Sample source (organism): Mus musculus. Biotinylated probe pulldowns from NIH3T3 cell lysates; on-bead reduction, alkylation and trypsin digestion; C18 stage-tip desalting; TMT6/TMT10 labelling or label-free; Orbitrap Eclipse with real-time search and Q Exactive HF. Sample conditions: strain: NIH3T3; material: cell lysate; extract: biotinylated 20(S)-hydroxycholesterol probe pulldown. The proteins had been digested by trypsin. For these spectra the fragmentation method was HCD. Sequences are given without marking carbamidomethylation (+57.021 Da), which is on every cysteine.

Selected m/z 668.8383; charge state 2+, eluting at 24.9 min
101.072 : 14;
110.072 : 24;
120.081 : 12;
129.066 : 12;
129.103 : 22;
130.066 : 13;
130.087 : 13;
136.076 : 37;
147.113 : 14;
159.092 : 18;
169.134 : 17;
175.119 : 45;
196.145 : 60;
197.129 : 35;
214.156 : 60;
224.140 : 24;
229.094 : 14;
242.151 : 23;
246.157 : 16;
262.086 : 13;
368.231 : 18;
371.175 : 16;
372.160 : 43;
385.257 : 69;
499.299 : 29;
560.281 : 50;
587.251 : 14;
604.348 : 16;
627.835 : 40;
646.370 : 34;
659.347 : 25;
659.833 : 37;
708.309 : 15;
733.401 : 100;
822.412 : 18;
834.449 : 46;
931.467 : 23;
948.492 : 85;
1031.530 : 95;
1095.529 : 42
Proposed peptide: QIM(ox)NTSFNPLR
How sure: confident, 99%
Modifications: oxidation on M3
Precursor mass error: +1.1 ppm
Source protein: Lipase maturation factor 1 (Lmf1, Q3U3R4)
Taxon: Mus musculus
Observed mass: 1335.662 Da
Order not fixed by the main ion series: Q1-I2, P9-L10
Peak identities: 733.401 is y6; 1031.530 is y9-CH4SO; 948.492 is y8; 385.257 is y3; 214.156 is a2; 834.449 is y7; 175.119 is y1; 372.160 is b3-NH3; 1095.529 is y9; 659.833 is precursor-H2O++; 646.370 is y5; 499.299 is y4; 224.140 is b2-H2O; 242.151 is b2; 931.467 is y8-NH3; 368.231 is y3-NH3; 371.175 is b3-H2O; 101.072 is a1; 587.251 is b5-NH3; 262.086 is int. M(ox)N; 120.081 is imm. F